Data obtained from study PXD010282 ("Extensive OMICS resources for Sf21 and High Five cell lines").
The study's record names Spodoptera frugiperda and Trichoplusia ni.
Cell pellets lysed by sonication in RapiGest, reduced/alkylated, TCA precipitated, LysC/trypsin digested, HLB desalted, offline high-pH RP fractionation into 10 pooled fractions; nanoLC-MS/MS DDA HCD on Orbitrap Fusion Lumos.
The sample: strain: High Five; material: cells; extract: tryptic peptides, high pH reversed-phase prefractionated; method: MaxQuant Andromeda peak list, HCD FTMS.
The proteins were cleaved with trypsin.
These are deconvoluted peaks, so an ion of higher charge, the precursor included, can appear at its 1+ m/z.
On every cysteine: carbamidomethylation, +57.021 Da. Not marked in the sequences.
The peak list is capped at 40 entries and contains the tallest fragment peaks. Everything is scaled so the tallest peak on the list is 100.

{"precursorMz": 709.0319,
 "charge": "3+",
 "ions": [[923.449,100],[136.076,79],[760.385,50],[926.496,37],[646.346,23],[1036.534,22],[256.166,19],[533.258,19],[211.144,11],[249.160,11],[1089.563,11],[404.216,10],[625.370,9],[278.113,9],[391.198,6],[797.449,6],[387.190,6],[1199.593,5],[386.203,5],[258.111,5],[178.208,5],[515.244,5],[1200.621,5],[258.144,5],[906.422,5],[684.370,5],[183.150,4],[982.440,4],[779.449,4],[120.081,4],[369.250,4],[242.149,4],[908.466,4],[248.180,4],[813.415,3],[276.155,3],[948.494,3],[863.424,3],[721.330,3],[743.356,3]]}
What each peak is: y2 276.155 | y3 404.216 | y4 533.258 | y5 646.346 | y6 760.385 | y7 923.449 | y8 1036.534 | y9 1199.593 | b3 256.166 | b4 369.250 | b6 625.370 | b8 797.449 | b9 926.496 | b10 1089.563 | y2-H2O 258.144 | y3-H2O 386.203 | y3-NH3 387.190 | y4-H2O 515.244 | y6-NH3 743.356 | y7-NH3 906.422 | b8-H2O 779.449 | internal LQ 242.149 | internal EQ 258.111 | internal YN 278.113 | internal IYN 391.198 | imm Y 136.076
Possible sequences:
1. AAILQQTAEYIYNLEQEK [almost certain, 99%]
PTMs: none
Calculated mass: 2124.0739 Da
Neutral mass: 2124.074 Da